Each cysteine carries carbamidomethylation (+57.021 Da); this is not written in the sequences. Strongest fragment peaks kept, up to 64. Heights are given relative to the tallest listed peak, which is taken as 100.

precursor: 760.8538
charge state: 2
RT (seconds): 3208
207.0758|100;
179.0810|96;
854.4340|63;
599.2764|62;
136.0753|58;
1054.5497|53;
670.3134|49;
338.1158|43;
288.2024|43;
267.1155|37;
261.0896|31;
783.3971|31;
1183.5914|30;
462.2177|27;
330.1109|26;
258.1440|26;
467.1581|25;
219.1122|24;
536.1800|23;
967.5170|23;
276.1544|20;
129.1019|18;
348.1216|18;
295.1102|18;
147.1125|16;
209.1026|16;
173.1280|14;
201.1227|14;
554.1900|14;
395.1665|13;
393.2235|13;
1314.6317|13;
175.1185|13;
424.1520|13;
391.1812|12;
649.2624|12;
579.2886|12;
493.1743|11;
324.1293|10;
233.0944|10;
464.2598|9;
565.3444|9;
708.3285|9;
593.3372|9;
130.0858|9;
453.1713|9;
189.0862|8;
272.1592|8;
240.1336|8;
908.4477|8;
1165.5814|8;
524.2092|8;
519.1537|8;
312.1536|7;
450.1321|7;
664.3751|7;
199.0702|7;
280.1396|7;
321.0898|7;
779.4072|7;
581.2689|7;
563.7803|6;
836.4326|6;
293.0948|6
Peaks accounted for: y_1 +K (147.1125) | y_2 +E (276.1544) | y_3 +D (391.1812) | y_4 +A (462.2177) | y_5 +H (599.2764) | y_6 +A (670.3134) | y_7 +L (783.3971) | y_8 +A (854.4340) | y_9 +L (967.5170) | y_10 +S (1054.5497) | y_11 +E (1183.5914) | y_12 +M (1314.6317) | b_1 +(carb)-Y (207.0758) | b_2 +M (338.1158) | b_3 +E (467.1581) | b_4 +S (554.1900) | y_1-H2O (129.1019) | y_1-NH3 (130.0858) | y_2-H2O (258.1440) | y_5-H2O (581.2689) | y_11-H2O (1165.5814) | b_4-H2O (536.1800) | b_5-H2O (649.2624) | a_1 (179.0810) | int(SL-CO) (173.1280) | int(SL) (201.1227) | int(AH) (209.1026) | int(ME-CO) (233.0944) | int(ME) (261.0896) | int(SLA) (272.1592) | int(AHA) (280.1396) | int(HAD) (324.1293) | int(MES-H2O) (330.1109) | int(MES) (348.1216) | int(ALAH) (393.2235) | int(AHAD) (395.1665) | int(HADE) (453.1713) | Imm-Y (136.0753)
Rank 1: (carb)-YMESLALAHADEK
Match probability: 99%
Not ruled out: none
Monoisotopic mass: 1519.6977 Da; Intensity explained: 77%; Backbone bonds with an ion: 12 of 12; Taxon: Homo sapiens

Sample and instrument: Origin (species): Homo sapiens. Sample conditions: clinical group: histologically normal; time: adult; material: monocytes; extract: basic reversed-phase peptide fractionation; method: basic reversed-phase fractionation, LTQ Orbitrap Elite; fraction: 07. Spectra were acquired by HCD fragmentation.